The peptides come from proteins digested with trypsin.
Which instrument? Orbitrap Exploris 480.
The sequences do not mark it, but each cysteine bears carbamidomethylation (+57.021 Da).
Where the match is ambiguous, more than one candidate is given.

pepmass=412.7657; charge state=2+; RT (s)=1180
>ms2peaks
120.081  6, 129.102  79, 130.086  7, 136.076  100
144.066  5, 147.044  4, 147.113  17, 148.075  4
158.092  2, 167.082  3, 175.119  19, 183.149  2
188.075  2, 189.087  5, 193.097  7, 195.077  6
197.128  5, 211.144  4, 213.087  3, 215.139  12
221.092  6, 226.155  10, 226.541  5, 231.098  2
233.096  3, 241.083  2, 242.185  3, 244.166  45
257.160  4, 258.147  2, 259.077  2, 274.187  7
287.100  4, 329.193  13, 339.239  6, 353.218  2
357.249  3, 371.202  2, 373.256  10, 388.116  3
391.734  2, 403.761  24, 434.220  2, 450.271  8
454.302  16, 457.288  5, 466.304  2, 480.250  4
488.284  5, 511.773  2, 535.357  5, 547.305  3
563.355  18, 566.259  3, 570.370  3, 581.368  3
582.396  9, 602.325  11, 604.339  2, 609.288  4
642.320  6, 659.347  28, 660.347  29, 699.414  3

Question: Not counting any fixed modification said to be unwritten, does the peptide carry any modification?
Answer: No.

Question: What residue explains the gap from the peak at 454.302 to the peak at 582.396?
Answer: Taking the difference yields 128.094, in agreement with lysine (K), residue mass 128.095.

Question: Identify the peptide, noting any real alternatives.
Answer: ELKPLPK
Confidence in the match: 99%
Alternatives: none

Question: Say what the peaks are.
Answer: y1-H2O at 129.102; y1-NH3 at 130.086; y1 at 147.113; a2 at 215.139; y2-H2O at 226.155; y2 at 244.166; y3-H2O at 339.239; b3-H2O at 353.218; y3 at 357.249; precursor-H2O 2+ at 403.761; b4-H2O at 450.271; y4 at 454.302; b5-H2O at 563.355; b5 at 581.368; y5 at 582.396
Apparently also in the isolation window: YGNDVVR (2+), giving y1 at 175.119; b2 at 221.092; y2 at 274.187; y3 at 373.256; y4 at 488.284; y5 at 602.325; y6 at 659.347